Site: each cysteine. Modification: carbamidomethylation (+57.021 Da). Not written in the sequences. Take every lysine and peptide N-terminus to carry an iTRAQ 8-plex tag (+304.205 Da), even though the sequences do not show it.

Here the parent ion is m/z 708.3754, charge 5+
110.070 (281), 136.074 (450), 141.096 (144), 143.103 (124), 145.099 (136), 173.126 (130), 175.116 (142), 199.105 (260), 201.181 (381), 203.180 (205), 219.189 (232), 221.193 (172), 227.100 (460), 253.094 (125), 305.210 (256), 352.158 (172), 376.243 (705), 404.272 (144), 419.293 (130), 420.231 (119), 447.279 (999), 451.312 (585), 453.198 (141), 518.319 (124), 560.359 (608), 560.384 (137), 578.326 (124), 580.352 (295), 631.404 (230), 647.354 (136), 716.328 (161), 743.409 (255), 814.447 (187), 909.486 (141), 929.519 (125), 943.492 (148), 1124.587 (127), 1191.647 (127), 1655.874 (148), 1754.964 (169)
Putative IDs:
1. AALAGGTTMIIDHVVPEPESSLTEAYEK 90%
Modifications: only the fixed ones; Chemical formula: C142[13C]14H253N37[15N]2O51S; Calculated mass: 3536.8534 Da; Error: -3.6 ppm; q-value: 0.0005; Source protein: Dihydropyrimidinase-related protein 3 (Dpysl3, Q62188); Precursor neutral mass: 3536.841 Da; Order not fixed by the main ion series: G5-I10, I11-V14, P16-T23
Assigned peaks:
110.070 281 immonium H
136.074 450 immonium Y
141.096 144 unassigned
143.103 124 unassigned
145.099 136 unassigned
173.126 130 unassigned
175.116 142 unassigned
199.105 260 int. PE-CO
201.181 381 unassigned
203.180 205 unassigned
219.189 232 unassigned
221.193 172 unassigned
227.100 460 int. PE
253.094 125 unassigned
305.210 256 whole tag
352.158 172 int. DHV
376.243 705 b1
404.272 144 unassigned
419.293 130 a2
420.231 119 unassigned
447.279 999 b2
451.312 585 y1
453.198 141 unassigned
518.319 124 unassigned
560.359 608 b3
560.384 137 unassigned
578.326 124 unassigned
580.352 295 y2
631.404 230 b4
647.354 136 unassigned
716.328 161 unassigned
743.409 255 y3
814.447 187 y4
909.486 141 unassigned
929.519 125 b8-H2O
943.492 148 y5
1124.587 127 unassigned
1191.647 127 b10
1655.874 148 b14
1754.964 169 b15

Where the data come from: The sample was obtained from Mus musculus. The sample: material: cultured fibroblast cells; time: 24 h treatment; medium: DMEM with 10% fetal bovine serum; mixed in run: normal NIH-3T3 and Ras-transformed NIH-3T3 cells treated with vehicle (DMSO), geldanamycin, PU-H71 or pochoxime A. Protease for the digest: trypsin. The mass spectrometer was TripleTOF 5600.